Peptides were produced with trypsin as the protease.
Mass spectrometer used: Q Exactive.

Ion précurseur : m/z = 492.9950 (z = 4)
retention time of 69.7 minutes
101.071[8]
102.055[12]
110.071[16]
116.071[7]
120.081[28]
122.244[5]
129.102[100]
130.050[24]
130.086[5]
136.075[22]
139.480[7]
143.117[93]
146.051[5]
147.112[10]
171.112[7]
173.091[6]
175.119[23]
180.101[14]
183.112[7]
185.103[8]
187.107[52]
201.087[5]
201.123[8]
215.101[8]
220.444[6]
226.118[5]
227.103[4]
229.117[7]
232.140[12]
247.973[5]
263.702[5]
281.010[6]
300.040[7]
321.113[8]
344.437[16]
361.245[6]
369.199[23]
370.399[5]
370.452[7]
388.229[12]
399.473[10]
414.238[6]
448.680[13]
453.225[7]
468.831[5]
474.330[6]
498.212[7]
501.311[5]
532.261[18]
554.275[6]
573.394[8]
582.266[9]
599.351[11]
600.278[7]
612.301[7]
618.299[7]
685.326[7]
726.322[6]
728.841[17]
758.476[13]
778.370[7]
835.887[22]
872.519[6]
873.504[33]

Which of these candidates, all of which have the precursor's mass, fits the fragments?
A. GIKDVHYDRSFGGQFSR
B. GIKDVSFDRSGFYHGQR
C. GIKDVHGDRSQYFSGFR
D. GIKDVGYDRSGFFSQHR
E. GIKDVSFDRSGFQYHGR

E: GIKDVSFDRSGFQYHGR. Looking at matched b and y ions, we get 6 for A, 9 for B, 6 for C, 6 for D and 12 for E.

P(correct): 90%
Peak identities:
175.119	y1
232.140	y2
369.199	y3
185.103	y3++
532.261	y4
554.275	y9++
685.326	y11++
728.841	y12++
778.370	y13++
835.887	y14++
171.112	b2
414.238	b4
143.117	a2
101.071	imm(Q)
110.071	imm(H)
120.081	imm(F)
136.075	imm(Y)